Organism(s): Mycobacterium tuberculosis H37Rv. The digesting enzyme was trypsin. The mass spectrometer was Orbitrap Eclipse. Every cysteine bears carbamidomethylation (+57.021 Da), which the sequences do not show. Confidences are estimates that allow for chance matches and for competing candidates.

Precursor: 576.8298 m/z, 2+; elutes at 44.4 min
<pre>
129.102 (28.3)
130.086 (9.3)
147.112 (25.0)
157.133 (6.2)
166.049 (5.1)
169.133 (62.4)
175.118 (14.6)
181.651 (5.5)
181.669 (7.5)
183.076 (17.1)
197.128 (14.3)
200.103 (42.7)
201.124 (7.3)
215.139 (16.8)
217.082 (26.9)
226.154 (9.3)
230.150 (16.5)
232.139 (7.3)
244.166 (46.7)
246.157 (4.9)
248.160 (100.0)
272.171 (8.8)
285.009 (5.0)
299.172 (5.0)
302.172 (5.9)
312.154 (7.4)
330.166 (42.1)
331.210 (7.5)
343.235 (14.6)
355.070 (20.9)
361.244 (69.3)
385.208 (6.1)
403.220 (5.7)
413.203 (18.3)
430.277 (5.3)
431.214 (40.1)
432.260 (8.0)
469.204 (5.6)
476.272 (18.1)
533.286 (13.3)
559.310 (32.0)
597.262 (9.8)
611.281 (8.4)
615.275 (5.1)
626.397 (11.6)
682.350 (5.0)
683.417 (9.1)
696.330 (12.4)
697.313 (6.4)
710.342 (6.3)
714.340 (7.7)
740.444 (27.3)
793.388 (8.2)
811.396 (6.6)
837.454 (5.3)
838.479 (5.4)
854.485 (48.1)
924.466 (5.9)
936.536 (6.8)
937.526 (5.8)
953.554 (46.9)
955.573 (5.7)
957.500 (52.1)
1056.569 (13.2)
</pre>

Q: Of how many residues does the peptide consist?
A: 12 residues.

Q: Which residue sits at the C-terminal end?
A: Arginine, R.

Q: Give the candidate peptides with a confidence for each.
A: AQVNGGPVVVGR (99%)

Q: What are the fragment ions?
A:
y9: 854.485
y10: 953.554
b2: 200.103
y8: 740.444
b2-17: 183.076
y1: 175.118
y6: 626.397
y7: 683.417
y3: 331.210
y2: 232.139
y10-17: 936.536
y9-17: 837.454
y4: 430.277
b3: 299.172

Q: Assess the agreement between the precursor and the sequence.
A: Against the calculated m/z of 576.8278, the error is +3.4 ppm.